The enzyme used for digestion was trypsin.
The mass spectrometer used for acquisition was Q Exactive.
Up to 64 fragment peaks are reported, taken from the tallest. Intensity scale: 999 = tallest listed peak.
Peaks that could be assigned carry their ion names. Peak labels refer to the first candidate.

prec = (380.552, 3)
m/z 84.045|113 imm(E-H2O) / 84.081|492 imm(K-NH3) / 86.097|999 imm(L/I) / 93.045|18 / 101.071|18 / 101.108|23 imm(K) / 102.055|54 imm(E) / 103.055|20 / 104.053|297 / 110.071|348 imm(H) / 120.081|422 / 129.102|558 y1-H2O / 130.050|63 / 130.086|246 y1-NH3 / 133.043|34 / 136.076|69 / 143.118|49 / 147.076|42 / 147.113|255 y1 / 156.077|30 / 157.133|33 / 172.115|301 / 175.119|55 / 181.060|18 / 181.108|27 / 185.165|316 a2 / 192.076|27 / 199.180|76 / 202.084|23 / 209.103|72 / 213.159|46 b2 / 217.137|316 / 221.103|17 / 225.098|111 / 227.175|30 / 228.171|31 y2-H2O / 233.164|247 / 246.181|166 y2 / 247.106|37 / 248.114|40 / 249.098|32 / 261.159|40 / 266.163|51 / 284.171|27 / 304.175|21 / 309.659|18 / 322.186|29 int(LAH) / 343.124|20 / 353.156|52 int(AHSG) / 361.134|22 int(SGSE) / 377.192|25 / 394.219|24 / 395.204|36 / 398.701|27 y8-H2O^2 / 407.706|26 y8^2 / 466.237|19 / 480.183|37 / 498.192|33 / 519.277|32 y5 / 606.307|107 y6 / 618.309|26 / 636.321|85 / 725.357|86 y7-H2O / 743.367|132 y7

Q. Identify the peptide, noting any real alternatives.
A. VLLAHSGSEVK
Probability: 99%

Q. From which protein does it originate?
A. Threonyl and Alanyl tRNA synthetase second additional domain protein (BG04_4635, A0A0B6AB01), residues 334 to 344.

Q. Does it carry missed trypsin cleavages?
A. No.